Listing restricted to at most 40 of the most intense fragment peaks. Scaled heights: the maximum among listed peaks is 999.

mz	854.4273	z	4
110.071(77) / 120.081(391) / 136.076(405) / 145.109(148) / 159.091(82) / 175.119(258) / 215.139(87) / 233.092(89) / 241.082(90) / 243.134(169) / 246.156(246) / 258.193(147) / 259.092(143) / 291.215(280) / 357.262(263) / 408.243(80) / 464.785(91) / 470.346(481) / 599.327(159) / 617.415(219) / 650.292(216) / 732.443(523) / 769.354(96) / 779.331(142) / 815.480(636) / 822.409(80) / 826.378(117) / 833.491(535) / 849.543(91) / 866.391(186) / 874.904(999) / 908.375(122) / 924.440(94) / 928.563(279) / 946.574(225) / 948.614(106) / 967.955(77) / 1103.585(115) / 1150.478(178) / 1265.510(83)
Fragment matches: 175.119 -> y1 | 246.156 -> y2 | 650.292 -> y6 | 779.331 -> y7 | 908.375 -> y8 | 1150.478 -> y10 | 1265.510 -> y11 | 769.354 -> y12^2+ | 826.378 -> y13^2+ | 874.904 -> y14^2+ | 924.440 -> y15^2+ | 967.955 -> y16^2+ | 258.193 -> b1 | 357.262 -> b2 | 470.346 -> b3 | 617.415 -> b4 | 732.443 -> b5 | 833.491 -> b6 | 946.574 -> b7 | 866.391 -> y14-NH3^2+ | 815.480 -> b6-H2O | 928.563 -> b7-H2O | 215.139 -> int(TL) | 241.082 -> int(EE-H2O) | 243.134 -> int(LE) | 259.092 -> int(EE) | 599.327 -> int(PNK[iTRAQ4plex]D) | 120.081 -> imm. F | 136.076 -> imm. Y | 145.109 -> intact tag
Shortlist:
1. [iTRAQ4plex]-IVLFDTLLEEYSVPNK[iTRAQ4plex]DNQEESGMEAR: almost certain
Chemical formula: C143[13C]6H236N36[15N]2O51S
Error: -3.0 ppm
Cleavages seen: 19 of 26
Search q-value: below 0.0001
Protein's organism: Mus musculus
Residues the ladder does not order: L8-Y11, N18-Q19, S22-E25

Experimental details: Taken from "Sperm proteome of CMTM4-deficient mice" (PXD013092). The analysed material came from Mus musculus. The proteins underwent trypsin digestion. Spectrometer: Q Exactive.